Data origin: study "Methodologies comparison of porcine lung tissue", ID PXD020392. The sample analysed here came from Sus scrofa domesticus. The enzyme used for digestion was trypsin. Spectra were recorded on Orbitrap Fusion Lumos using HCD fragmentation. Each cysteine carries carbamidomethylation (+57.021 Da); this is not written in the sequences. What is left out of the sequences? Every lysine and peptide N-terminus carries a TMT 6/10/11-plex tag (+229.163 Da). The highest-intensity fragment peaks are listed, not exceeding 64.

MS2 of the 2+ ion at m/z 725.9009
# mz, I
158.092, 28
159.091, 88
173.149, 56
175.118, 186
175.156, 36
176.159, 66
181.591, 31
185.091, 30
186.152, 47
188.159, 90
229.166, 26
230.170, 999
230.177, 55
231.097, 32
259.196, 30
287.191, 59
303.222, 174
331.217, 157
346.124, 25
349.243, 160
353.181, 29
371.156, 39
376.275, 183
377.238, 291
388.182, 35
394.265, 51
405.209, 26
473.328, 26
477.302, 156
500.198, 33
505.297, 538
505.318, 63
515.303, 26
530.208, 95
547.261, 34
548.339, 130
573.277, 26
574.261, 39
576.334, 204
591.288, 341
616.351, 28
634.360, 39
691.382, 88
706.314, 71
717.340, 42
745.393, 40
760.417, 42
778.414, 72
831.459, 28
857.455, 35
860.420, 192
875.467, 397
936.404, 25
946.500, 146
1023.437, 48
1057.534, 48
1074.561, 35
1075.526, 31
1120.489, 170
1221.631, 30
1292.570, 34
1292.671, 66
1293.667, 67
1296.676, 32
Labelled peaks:
ion	m/z
y1 +K	376.275
y2 +E	505.318
y3 +E	634.360
y4 +G	691.382
y5 +S	778.414
y6 +P	875.467
y8 +QA	1074.561
b1 +F	377.238
b2 +Q	505.297
b3 +A	576.334
b5 +PS	760.417
b8 +GEE	1075.526
y3-H2O	616.351
y6-H2O	857.455
a1	349.243
a2	477.302
a3	548.339
internal PS	185.091
internal PSGE	371.156
internal PSGEE	500.198
cleaved tag	230.170
First choice: FQAPSGEEK, 99%
Molecular formula: C59[13C]8H105N13[15N]2O20
Precursor mass error: +0.2 ppm
Matched intensity: 55%
Bonds covered: 8 of 8
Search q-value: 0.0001
Protein: Pleckstrin homology domain containing O2 (PLEKHO2, A0A8D0WER9)
Location: 104-112
Organism: Sus scrofa
Order not fixed by the main ion series: none
Probably mixed in: TPSTEDWTER/2 at m/z 725.85, with y1 175.118, y3 405.209, b3 515.303, y4 591.288, y5 706.314, b5 745.393, b6 860.420, y7 936.404, y8 1023.437, y9 1120.489